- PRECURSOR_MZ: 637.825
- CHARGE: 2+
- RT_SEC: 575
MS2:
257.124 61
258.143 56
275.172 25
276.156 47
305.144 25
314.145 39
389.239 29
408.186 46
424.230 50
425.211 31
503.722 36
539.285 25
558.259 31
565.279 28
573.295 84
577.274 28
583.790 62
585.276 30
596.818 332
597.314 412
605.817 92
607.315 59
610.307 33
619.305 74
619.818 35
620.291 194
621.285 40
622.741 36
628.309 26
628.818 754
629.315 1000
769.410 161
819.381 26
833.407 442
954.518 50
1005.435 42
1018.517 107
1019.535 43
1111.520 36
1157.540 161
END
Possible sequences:
#1 QQGKPEAM(ox)LEK (almost certain)
Mods: oxidation on M8
Elemental formula: C53H91N15O19S
Matched intensity: 62%
From protein: Elongation factor Ts (tsf, Q1D1I0)
Species: Myxococcus xanthus
Observed mass: 1273.635 Da
Order not fixed by the main ion series: A7-M8, E10-K11
Assigned peaks:
257.12,b2
258.14,y2-H2O
276.16,y2
314.15,b3
389.24,y3
424.23,b4-H2O
425.21,b4-NH3
539.29,b5
558.26,internal-PEAM(ox)L
565.28,y10-NH3++
607.32,y5
628.82,p-H2O++
629.32,p-NH3++
769.41,y7-CH4SO
833.41,y7
954.52,y9-CH4SO
1018.52,y9
1111.52,b10-NH3

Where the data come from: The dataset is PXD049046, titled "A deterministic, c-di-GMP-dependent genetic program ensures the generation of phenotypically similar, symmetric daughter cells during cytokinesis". This sample is of Myxococcus xanthus origin. Sample conditions: material: cells; treatment: biotin 100 µM and cephalexin 35 µg/ml; time: 4 h; medium: 1% CTT liquid medium; extract: streptavidin enrichment of biotinylated proteins, on-bead tryptic digest. Enzyme: trypsin. Spectra from Orbitrap Exploris 480, fragmentation method HCD.